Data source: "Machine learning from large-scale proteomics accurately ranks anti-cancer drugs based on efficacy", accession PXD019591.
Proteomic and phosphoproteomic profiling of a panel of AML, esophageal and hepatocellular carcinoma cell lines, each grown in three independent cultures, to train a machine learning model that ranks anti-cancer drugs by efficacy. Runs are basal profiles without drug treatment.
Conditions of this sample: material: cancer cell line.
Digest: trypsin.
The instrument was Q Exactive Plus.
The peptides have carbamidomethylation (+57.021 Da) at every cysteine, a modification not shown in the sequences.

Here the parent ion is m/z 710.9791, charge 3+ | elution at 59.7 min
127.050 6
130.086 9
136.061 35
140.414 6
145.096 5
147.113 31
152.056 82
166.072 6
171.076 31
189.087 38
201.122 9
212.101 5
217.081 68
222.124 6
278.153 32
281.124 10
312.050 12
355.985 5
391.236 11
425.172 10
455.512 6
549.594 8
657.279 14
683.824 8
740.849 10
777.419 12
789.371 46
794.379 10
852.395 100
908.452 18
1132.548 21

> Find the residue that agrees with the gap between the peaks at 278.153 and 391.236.
The match is leucine or isoleucine (L/I): gap 113.083, residue mass 113.084.

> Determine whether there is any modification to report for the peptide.
Yep: phosphorylation on S5.

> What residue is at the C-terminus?
Lysine, symbol K.

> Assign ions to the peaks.
ion	m/z
y1	147.11
y2	278.15
y3	391.24
y7	777.42
y8	908.45
y10	1132.55
y12^2+	683.82
y13^2+	740.85
y14^2+	789.37
b2	217.08
y1-17	130.09
y16-98^2+	852.40
a2	189.09
PN internal	212.10

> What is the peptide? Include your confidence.
TDLGS[Phospho]PNSFSHMSEGILMK
Assignment confidence: firm, 99%
Not ruled out: n/a

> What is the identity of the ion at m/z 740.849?
The signal at m/z 740.849 is annotated y13^2+: the last 13 residues (NSFSHMSEGILMK), charge 2+.

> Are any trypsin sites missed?
Missed cleavages: none.

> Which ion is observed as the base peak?
It is y16-98^2+ at m/z 852.395: the last 16 residues (GSPNSFSHMSEGILMK), charge 2+ after loss of phosphoric acid.

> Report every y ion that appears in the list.
y1, y2, y3, y7, y8, y10, y12, y13 and y14.